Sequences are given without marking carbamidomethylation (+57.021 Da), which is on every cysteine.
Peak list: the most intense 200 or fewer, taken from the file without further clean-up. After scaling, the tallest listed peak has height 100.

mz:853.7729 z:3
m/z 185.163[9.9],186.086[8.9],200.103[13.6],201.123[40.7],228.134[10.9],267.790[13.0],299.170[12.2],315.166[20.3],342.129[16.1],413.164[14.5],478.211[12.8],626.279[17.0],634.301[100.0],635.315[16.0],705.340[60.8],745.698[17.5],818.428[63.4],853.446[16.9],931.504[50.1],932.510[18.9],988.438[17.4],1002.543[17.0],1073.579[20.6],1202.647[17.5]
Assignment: SINPDEAVAYGAAVQAAILAGVDSEK (very likely)
Chemical formula: C111H179N29O40
Theoretical neutral mass: 2558.2864 Da
Error: +4.1 ppm
Explained intensity: 78%
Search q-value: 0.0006
Observed mass: 2558.297 Da
Order taken from the database: S1-I2, P4-Q15, G21-V22, D23-K26
Ions assigned: 478.211 [y4]; 634.301 [y6]; 705.340 [y7]; 818.428 [y8]; 931.504 [y9]; 1002.543 [y10]; 1073.579 [y11]; 201.123 [b2]; 315.166 [b3]; 200.103 [int(QA)]; 228.134 [int(IN)]; 299.170 [int(AVQ)]; 342.129 [int(PDE)]; 413.164 [int(PDEA)]; 932.510 [y9 iso1]

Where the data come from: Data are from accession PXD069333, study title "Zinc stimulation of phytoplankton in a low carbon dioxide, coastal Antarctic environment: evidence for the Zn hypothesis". The sample: organism: marine phytoplankton community (marine metagenome); material: seawater particulate biomass on GFF filter; setting: coastal Antarctic surface ocean, shipboard incubation; treatment: iron + zinc. Peptides were generated by digestion with trypsin. The instrument was Orbitrap Fusion.